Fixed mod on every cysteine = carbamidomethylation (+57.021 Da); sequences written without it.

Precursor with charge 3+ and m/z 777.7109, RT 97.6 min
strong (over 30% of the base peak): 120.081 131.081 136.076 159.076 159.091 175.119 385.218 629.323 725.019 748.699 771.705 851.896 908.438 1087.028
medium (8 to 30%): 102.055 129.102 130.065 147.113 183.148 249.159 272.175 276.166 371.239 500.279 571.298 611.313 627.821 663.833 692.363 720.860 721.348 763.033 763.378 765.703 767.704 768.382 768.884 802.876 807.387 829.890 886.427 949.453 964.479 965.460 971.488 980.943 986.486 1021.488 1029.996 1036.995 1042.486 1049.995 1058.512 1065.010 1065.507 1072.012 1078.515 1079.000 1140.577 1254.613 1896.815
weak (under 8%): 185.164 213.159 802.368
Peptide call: SAGGSGVLVSPLTYIFDEEPVR with a calcium ion in place of two protons (+37.947 Da) (unlocalised), 40%; none of these, 60%
Peak labels: 102.055 immonium E, 120.081 immonium F, 131.081 a2+, 136.076 immonium Y, 159.076 b2+, 175.119 y1+, 185.164 int(VL-CO), 213.159 int(VL), 371.239 y3+, 500.279 y4+, 611.313 b8-H2O+, 629.323 b8+, 725.019 y20+++, 748.699 y21+++, 771.705 parent-H2O+++, 802.368 y13++, 802.876 y13++ 13C, 851.896 y14++, 908.438 y15++, 949.453 y16-NH3++, 986.486 y17++, 1021.488 y18-NH3++, 1029.996 y18++, 1049.995 y19-NH3++, 1058.512 y19++, 1078.515 y20-NH3++, 1087.028 y20++

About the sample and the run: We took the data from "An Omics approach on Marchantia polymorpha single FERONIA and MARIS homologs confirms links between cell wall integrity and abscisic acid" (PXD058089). Species of origin: Marchantia polymorpha. The sample: run type: fraction series; material: thallus with rhizoids; pooled conditions: Tak-1, Tak-2, Mpfer-1, Mpmri-1; extract: strong cation exchange fractionation; fraction: SCX fraction 8. The peptides result from digestion with trypsin. Measured on Q Exactive Plus (HCD).